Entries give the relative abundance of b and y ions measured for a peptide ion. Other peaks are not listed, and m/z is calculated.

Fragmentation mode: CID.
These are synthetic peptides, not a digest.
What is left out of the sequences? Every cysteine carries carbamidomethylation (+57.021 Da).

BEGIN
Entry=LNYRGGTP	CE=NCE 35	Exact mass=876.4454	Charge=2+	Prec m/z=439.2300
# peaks
ion 217.1183: 20 y2
ion 228.1343: 110 b2
ion 325.6665: 10 y6 2+
ion 381.6983: 80 b7 2+
ion 382.6879: 20 y7 2+
ion 391.1976: 20 b3
ion 487.2623: 30 y5
ion 547.2987: 30 b4
ion 650.3256: 230 y6
ion 661.3416: 40 b6
ion 762.3893: 999 b7
ion 764.3686: 110 y7
END

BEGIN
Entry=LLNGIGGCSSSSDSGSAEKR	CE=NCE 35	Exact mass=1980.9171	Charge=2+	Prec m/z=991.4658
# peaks
ion 303.2139: 90 y2
ion 398.2398: 40 b4
ion 432.2565: 40 y3
ion 503.2936: 40 y4
ion 511.3239: 30 b5
ion 512.2387: 40 y10 2+
ion 568.3453: 30 b6
ion 590.3256: 50 y5
ion 625.3668: 20 b7
ion 647.3471: 140 y6
ion 679.2861: 40 y13 2+
ion 707.7968: 30 y14 2+
ion 734.3792: 999 y7
ion 736.3076: 300 y15 2+
ion 785.3975: 30 b8
ion 792.8495: 200 y16 2+
ion 821.3603: 460 y17 2+
ion 849.4061: 160 y8
ion 872.4294: 40 b9
ion 878.3818: 809 y18 2+
ion 904.4100: 50 b19 2+
ion 934.9238: 200 y19 2+
ion 936.4381: 230 y9
ion 959.4615: 509 b10
ion 1023.4702: 350 y10
ion 1046.4935: 10 b11
ion 1110.5022: 270 y11
ion 1197.5342: 320 y12
ion 1248.5525: 320 b13
ion 1335.5845: 30 b14
ion 1357.5648: 150 y13
ion 1392.6060: 20 b15
ion 1414.5863: 300 y14
ion 1471.6078: 839 y15
ion 1479.6381: 20 b16
ion 1550.6752: 20 b17
ion 1584.6919: 60 y16
ion 1641.7133: 60 y17
ion 1679.7178: 80 b18
ion 1755.7562: 30 y18
ion 1807.8126: 50 b19
END

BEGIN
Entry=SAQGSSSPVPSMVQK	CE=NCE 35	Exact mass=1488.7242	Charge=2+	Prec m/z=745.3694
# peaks
ion 275.1714: 30 y2
ion 287.1350: 20 b3
ion 344.1565: 20 b4
ion 374.2398: 60 y3
ion 431.1885: 40 b5
ion 505.2803: 30 y4
ion 518.2205: 30 b6
ion 592.3123: 30 y5
ion 605.2526: 100 b7
ion 666.3348: 290 y13 2+
ion 689.3651: 999 y6
ion 701.8534: 10 y14 2+
ion 702.3053: 20 b8
ion 788.4335: 20 y7
ion 801.3737: 330 b9
ion 885.4863: 619 y8
ion 898.4265: 10 b10
ion 972.5182: 260 y9
ion 985.4585: 20 b11
ion 1059.5503: 190 y10
ion 1116.4990: 60 b12
ion 1146.5823: 60 y11
ion 1203.6038: 140 y12
ion 1215.5674: 80 b13
ion 1343.6260: 60 b14
END

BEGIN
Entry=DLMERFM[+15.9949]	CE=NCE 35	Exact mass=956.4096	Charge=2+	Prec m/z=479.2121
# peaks
ion 166.0532: 80 y1
ion 229.1183: 400 b2
ion 313.1216: 190 y2
ion 360.1588: 150 b3
ion 365.1566: 450 y5 2+
ion 396.6891: 20 b6 2+
ion 421.6986: 60 y6 2+
ion 469.2228: 190 y3
ion 489.2014: 40 b4
ion 598.2654: 629 y4
ion 645.3025: 160 b5
ion 729.3058: 999 y5
ion 792.3709: 150 b6
END

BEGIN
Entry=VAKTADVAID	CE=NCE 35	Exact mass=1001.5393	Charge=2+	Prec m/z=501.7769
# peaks
ion 171.1128: 20 b2
ion 247.1288: 120 y2
ion 299.2078: 70 b3
ion 318.1660: 60 y3
ion 378.7162: 210 b8 2+
ion 400.2554: 60 b4
ion 417.2344: 30 y4
ion 435.2582: 999 b9 2+
ion 452.2427: 10 y9 2+
ion 471.2926: 90 b5
ion 532.2613: 40 y5
ion 586.3195: 50 b6
ion 603.2985: 30 y6
ion 685.3879: 190 b7
ion 704.3461: 30 y7
ion 756.4250: 839 b8
ion 832.4411: 70 y8
ion 869.5091: 70 b9
END

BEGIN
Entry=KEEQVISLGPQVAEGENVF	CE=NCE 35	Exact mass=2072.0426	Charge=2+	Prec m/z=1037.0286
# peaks
ion 379.1976: 20 y3
ion 515.2460: 20 b4
ion 565.2617: 30 y5
ion 614.3144: 110 b5
ion 694.3043: 50 y6
ion 727.3985: 589 b6
ion 765.3414: 140 y7
ion 783.4121: 30 b15 2+
ion 814.4305: 150 b7
ion 847.9334: 50 b16 2+
ion 864.4098: 50 y8
ion 904.9549: 140 b17 2+
ion 927.5146: 999 b8
ion 954.4891: 589 b18 2+
ion 984.5360: 280 b9
ion 992.4683: 90 y9
ion 1081.5887: 10 b10
ion 1089.5211: 240 y10
ion 1146.5426: 749 y11
ion 1209.6473: 80 b11
ion 1259.6266: 140 y12
ion 1308.7158: 280 b12
ion 1346.6587: 609 y13
ion 1379.7529: 170 b13
ion 1459.7427: 140 y14
ion 1508.7955: 160 b14
ion 1558.8112: 30 y15
ion 1694.8595: 50 b16
END

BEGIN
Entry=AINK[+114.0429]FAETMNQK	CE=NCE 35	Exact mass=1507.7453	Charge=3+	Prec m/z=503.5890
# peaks
ion 185.1284: 180 b2
ion 260.6310: 10 y4 2+
ion 271.1583: 20 b4 2+
ion 275.1714: 40 y2
ion 299.1714: 50 b3
ion 311.1549: 120 y5 2+
ion 344.6925: 60 b5 2+
ion 375.6762: 110 y6 2+
ion 380.2110: 310 b6 2+
ion 389.2143: 270 y3
ion 411.1947: 110 y7 2+
ion 444.7323: 210 b7 2+
ion 484.7289: 250 y8 2+
ion 495.2562: 260 b8 2+
ion 520.2548: 300 y4
ion 541.3093: 90 b4
ion 560.7764: 70 b9 2+
ion 605.7979: 70 y9 2+
ion 617.7979: 40 b10 2+
ion 621.3025: 360 y5
ion 662.8193: 999 y10 2+
ion 681.8271: 60 b11 2+
ion 688.3777: 140 b5
ion 719.3614: 30 y11 2+
ion 750.3451: 260 y6
ion 759.4148: 140 b6
ion 821.3822: 60 y7
ion 888.4574: 50 b7
ion 968.4506: 10 y8
END

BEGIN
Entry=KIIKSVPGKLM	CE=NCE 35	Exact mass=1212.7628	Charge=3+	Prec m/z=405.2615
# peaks
ion 285.7023: 11 b5 2+
ion 322.6936: 33 y6 2+
ion 335.2365: 195 b6 2+
ion 355.2704: 195 b3
ion 366.2097: 11 y7 2+
ion 383.7629: 54 b7 2+
ion 391.2374: 11 y3
ion 412.2737: 11 b8 2+
ion 430.2571: 43 y8 2+
ion 448.2588: 119 y4
ion 476.3211: 22 b9 2+
ion 483.3653: 174 b4
ion 486.7992: 185 y9 2+
ion 543.3412: 521 y10 2+
ion 545.3116: 999 y5
ion 570.3973: 22 b5
ion 644.3800: 22 y6
ion 669.4658: 206 b6
ion 731.4120: 43 y7
ion 823.5400: 22 b8
ion 859.5070: 11 y8
END

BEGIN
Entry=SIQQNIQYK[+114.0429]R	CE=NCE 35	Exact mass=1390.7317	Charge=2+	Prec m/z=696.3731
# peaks
ion 201.1234: 10 b2
ion 329.1819: 190 b3
ion 411.2350: 40 y5 2+
ion 417.2568: 450 y2
ion 457.2405: 70 b4
ion 468.2565: 50 y6 2+
ion 532.2858: 60 y7 2+
ion 571.2834: 170 b5
ion 580.3202: 869 y3
ion 596.3151: 689 y8 2+
ion 609.3173: 50 b9 2+
ion 652.8571: 140 y9 2+
ion 684.3675: 360 b6
ion 708.3787: 999 y4
ion 812.4261: 70 b7
ion 821.4628: 509 y5
ion 935.5057: 549 y6
ion 975.4894: 120 b8
ion 1063.5643: 500 y7
ion 1191.6229: 70 y8
ion 1217.6273: 220 b9
END

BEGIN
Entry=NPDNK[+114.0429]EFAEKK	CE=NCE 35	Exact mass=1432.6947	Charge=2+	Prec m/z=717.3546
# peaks
ion 275.2078: 150 y2
ion 311.6816: 10 y5 2+
ion 327.1299: 70 b3
ion 404.2504: 50 y3
ion 406.6803: 20 b6 2+
ion 441.1729: 40 b4
ion 475.2875: 90 y4
ion 480.2145: 10 b7 2+
ion 497.2718: 50 y7 2+
ion 515.7331: 60 b8 2+
ion 554.2933: 509 y8 2+
ion 580.2543: 20 b9 2+
ion 611.8068: 999 y9 2+
ion 622.3559: 180 y5
ion 644.3018: 100 b10 2+
ion 660.3331: 739 y10 2+
ion 683.3107: 70 b5
ion 751.3985: 140 y6
ion 812.3533: 90 b6
ion 959.4218: 70 b7
ion 993.5364: 90 y7
ion 1030.4589: 50 b8
ion 1107.5793: 230 y8
ion 1159.5015: 230 b9
ion 1222.6062: 40 y9
ion 1287.5964: 60 b10
END

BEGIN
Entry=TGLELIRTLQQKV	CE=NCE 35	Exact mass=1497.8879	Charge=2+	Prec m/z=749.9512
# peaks
ion 374.2398: 29 y3
ion 401.2031: 59 b4
ion 502.2984: 29 y4
ion 514.2871: 88 b5
ion 549.8533: 29 y9 2+
ion 614.3746: 147 y10 2+
ion 615.3824: 147 y5
ion 627.3712: 118 b6
ion 670.9166: 59 y11 2+
ion 691.4117: 999 b12 2+
ion 699.4274: 323 y12 2+
ion 716.4301: 59 y6
ion 783.4723: 147 b7
ion 872.5312: 176 y7
ion 884.5200: 59 b8
ion 985.6153: 118 y8
ion 997.6041: 353 b9
ion 1098.6993: 147 y9
ion 1125.6626: 441 b10
ion 1253.7212: 294 b11
END

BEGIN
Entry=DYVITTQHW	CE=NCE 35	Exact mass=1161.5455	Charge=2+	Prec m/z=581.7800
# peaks
ion 205.0972: 110 y1
ion 279.0975: 529 b2
ion 336.6586: 50 y5 2+
ion 342.1561: 60 y2
ion 378.1660: 749 b3
ion 393.2007: 10 y6 2+
ion 442.7349: 100 y7 2+
ion 470.2146: 120 y3
ion 479.7351: 150 b8 2+
ion 491.2500: 350 b4
ion 524.2665: 80 y8 2+
ion 571.2623: 260 y4
ion 592.2977: 100 b5
ion 672.3100: 829 y5
ion 693.3454: 40 b6
ion 785.3940: 999 y6
ion 821.4039: 30 b7
ion 884.4625: 380 y7
ion 958.4629: 200 b8
END

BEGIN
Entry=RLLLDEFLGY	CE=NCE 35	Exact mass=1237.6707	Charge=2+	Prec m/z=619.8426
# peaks
ion 182.0812: 90 y1
ion 239.1026: 380 y2
ion 270.1924: 10 b2
ion 352.1867: 120 y3
ion 370.7187: 10 b6 2+
ion 383.2765: 60 b3
ion 444.2529: 80 b7 2+
ion 496.3606: 110 b4
ion 499.2551: 110 y4
ion 500.7949: 280 b8 2+
ion 529.3057: 999 b9 2+
ion 628.2977: 30 y5
ion 740.4301: 150 b6
ion 743.3246: 60 y6
ion 856.4087: 50 y7
ion 887.4985: 420 b7
ion 969.4928: 30 y8
ion 1000.5826: 989 b8
ion 1057.6040: 440 b9
ion 1082.5768: 40 y9
END